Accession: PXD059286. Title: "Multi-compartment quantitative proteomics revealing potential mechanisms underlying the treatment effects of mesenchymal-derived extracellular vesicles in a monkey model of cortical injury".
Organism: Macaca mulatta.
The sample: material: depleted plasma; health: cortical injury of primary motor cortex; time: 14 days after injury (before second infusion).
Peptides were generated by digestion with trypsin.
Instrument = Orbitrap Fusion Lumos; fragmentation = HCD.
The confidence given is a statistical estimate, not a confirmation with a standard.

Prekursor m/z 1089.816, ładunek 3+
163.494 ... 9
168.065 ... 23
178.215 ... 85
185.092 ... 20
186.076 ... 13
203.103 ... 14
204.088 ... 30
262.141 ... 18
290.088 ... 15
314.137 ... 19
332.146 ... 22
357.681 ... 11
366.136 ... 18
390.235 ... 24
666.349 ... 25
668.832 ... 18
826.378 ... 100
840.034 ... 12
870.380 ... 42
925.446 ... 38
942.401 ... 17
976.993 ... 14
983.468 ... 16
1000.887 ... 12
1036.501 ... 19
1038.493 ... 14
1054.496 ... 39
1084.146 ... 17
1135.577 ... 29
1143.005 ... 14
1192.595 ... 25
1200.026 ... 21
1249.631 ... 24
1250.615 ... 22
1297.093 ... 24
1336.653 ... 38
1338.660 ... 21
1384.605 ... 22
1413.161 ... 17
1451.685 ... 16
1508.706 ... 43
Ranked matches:
1. TTELC(+57.02)AGHLAGGTDSC(+57.02)QGDSGGPLVC(+57.02)FEKDK	very strong, 99%
Elemental formula: C133H211N39O51S3 | Intensity explained: 65% | Bond coverage: 17 of 30 | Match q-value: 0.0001 | Protein: Plasminogen (PLG, P12545) | Protein positions: 741-771 | Protein's organism: Macaca mulatta | Observed mass: 3266.426 Da | Order taken from the database: L4-H8, G11-D14, S15-Q17, P23-L24, F27-E28, D30-K31
Fragment assignments: y6 826.378, y14 1508.706, b8 870.380, b10 1054.496, y12 1336.653, y7 925.446, y9 1135.577, y5 666.349, y10 1192.595, y11 1249.631, y3 390.235, b14 1384.605, b3 332.146, b2-H2O 185.092, b3-H2O 314.137, b10-H2O 1036.501, y12++ 668.832, y2 262.141, y17++ 942.401, precursor-NH3+++ 1084.146, b9 983.468, y13 1451.685, y22++ 1143.005, b2 203.103